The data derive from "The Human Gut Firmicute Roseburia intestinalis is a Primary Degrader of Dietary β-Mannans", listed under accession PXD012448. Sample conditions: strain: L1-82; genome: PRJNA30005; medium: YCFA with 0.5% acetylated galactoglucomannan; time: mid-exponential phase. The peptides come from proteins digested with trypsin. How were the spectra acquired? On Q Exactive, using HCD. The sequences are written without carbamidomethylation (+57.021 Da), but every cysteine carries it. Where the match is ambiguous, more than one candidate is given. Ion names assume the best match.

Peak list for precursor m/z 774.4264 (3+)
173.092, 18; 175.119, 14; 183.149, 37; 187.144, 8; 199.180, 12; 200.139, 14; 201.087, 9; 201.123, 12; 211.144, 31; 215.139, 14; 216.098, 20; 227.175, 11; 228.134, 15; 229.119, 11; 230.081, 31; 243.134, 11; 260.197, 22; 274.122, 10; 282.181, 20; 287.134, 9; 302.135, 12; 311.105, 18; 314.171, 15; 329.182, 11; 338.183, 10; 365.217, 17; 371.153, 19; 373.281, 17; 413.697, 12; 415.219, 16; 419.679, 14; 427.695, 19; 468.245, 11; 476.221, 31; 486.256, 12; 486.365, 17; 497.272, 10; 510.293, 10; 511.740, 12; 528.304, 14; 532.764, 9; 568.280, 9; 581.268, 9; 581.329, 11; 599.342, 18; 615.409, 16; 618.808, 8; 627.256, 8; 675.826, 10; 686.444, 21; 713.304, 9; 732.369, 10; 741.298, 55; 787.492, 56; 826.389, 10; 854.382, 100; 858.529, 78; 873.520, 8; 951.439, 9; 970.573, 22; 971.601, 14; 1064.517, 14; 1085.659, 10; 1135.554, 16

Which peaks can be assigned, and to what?
mz,ion
173.092,int(AT)
183.149,int(IP-CO)
187.144,y3++
199.180,int(LL-CO)
200.139,int(NI-CO)
201.087,int(AE)
211.144,int(IP)
215.139,int(EL-CO)
216.098,int(TN)
227.175,int(LL)
228.134,int(NI)
243.134,int(EL)
260.197,y2
274.122,b2
282.181,int(PLA)
287.134,int(ATN)
302.135,int(TAE)
314.171,int(AEL)
329.182,int(TNL)
371.153,b6++
373.281,y3
415.219,int(TAEL)
427.695,b7++
476.221,b8++
486.365,y4
497.272,int(PLATN)
532.764,b9++
568.280,b10++
615.409,y5
618.808,b11++
627.256,b5
675.826,b12++
686.444,y6
713.304,a6
732.369,b13++
741.298,b6
787.492,y7
826.389,a7
854.382,b7
858.529,y8
951.439,b8
1064.517,b9
1085.659,y10
1135.554,b10

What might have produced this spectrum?
ICDTHNIPLATNLATAELLIK (almost certain)

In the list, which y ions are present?
y2, y3, y4, y5, y6, y7, y8 and y10.